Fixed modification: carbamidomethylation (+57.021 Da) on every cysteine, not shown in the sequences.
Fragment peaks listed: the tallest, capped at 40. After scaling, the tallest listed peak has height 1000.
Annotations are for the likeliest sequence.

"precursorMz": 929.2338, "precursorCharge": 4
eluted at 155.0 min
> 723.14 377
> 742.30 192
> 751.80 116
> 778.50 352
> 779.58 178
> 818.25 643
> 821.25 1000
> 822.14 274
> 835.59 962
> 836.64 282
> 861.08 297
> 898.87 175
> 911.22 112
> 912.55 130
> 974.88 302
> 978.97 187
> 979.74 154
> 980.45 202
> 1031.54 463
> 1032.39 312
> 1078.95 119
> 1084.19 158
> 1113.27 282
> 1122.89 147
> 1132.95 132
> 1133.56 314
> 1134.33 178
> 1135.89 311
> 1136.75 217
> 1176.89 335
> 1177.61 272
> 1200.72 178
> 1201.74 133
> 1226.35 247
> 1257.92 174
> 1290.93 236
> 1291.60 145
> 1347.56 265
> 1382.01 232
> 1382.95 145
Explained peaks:
- 723.14: b12++
- 778.50: y7
- 779.58: y7 13C
- 821.25: b14++
- 835.59: y8
- 836.64: y8 13C
- 974.88: b17++
- 1031.54: b18++
- 1122.89: y29+++
- 1135.89: y21++
- 1176.89: b20++
- 1200.72: b10
- 1201.74: b10 13C
- 1226.35: b21++
- 1257.92: y23++
- 1290.93: b22++
- 1347.56: b23++
- 1382.01: b24-H2O++
Candidate: GGAYPPR[Dimethyl]YFYPFPVPPLLYQVELSVGGQQFNGK (confidence 30%)

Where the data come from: Origin (species): Homo sapiens. The sample: material: colon tumour tissue, pooled from 10 patients; clinical group: colorectal cancer stage II and III. Peptides were produced with trypsin as the protease. How were the spectra acquired? On LTQ Orbitrap Velos, using CID. Low-resolution MS/MS; allow 0.5 m/z on fragment masses.